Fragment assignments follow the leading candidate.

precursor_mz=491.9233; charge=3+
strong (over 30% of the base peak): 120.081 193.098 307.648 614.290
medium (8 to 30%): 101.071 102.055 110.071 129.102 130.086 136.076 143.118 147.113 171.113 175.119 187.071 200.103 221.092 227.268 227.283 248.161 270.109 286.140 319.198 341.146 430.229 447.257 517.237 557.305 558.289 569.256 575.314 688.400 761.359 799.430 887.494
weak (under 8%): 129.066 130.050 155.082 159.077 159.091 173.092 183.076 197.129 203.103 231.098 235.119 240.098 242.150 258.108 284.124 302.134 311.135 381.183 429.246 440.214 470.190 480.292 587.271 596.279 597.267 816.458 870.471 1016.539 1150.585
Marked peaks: 147.113 y1; 248.161 y2; 319.198 y3; 447.257 y4; 575.314 y5; 688.400 y6; 816.458 y7; 887.494 y8; 1016.539 y9; 171.113 b2; 286.140 b3; 587.271 b6; 129.102 y1-18; 130.086 y1-17; 429.246 y4-18; 430.229 y4-17; 557.305 y5-18; 558.289 y5-17; 799.430 y7-17; 870.471 y8-17; 440.214 b5-18; 569.256 b6-18; 143.118 a2; 258.108 int. ADA; 284.124 int. ATE-18; 302.134 int. ATE; 101.071 imm Q; 102.055 imm E
Match: VADATEAQIQQATK
Match confidence: very strong, 99%
Modifications: none
Elemental formula: C61H104N18O24
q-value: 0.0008
Measured neutral mass: 1472.748 Da
Peptide ends: one end was not made by the enzyme
Residues whose order the peaks leave open: V1-A2, A4-T5

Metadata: The proteins underwent trypsin digestion. The data were collected using HCD fragmentation.